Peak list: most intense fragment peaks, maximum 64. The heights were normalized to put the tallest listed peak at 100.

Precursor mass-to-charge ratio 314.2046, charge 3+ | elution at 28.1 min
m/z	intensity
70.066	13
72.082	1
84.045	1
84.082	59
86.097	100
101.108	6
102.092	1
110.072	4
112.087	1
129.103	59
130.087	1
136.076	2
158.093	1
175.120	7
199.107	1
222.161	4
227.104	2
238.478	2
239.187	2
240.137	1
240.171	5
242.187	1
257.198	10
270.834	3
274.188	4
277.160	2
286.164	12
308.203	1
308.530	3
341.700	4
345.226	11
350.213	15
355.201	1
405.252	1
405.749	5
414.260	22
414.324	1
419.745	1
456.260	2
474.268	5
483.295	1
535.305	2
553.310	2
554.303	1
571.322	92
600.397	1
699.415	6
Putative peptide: LKKPEAVR 0.99
PTMs: none
Chemical formula: C42H77N13O11
Theoretical neutral mass: 939.5866 Da
Precursor mass error: +5.8 ppm
Share of listed intensity explained: 81%
Observed mass: 939.592 Da
Residues whose order the peaks leave open: none
Assigned peaks:
- 70.066: imm. P
- 72.082: imm. V
- 84.045: imm. E-H2O
- 84.082: imm. K-NH3
- 86.097: imm. L/I
- 101.108: imm. K
- 112.087: imm. R-NH3
- 158.093: y1-NH3
- 175.120: y1
- 199.107: PE-CO internal
- 227.104: PE internal
- 242.187: b2
- 257.198: KK internal
- 274.188: y2
- 277.160: y5-H2O++
- 286.164: y5++
- 308.203: prec-H2O+++
- 308.530: prec-NH3+++
- 341.700: y6-NH3++
- 345.226: y3
- 350.213: y6++
- 355.201: KPE internal
- 405.252: y7-H2O++
- 405.749: y7-NH3++
- 414.260: y7++
- 456.260: y4-H2O
- 474.268: y4
- 483.295: KKPE internal
- 553.310: y5-H2O
- 571.322: y5
- 699.415: y6

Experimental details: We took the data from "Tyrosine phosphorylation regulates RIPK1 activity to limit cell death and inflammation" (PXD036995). Species of origin: Homo sapiens. Conditions of this sample: strain: HEK293T; material: cells; genotype: overexpression of Flag-tagged human RIPK1; treatment: anti-Flag pull-down of Flag-RIPK1; extract: anti-Flag immunoprecipitate, in-gel tryptic digest. Enzyme used for proteolysis: trypsin. Instrument used: Orbitrap Fusion. Fragmentation used: HCD.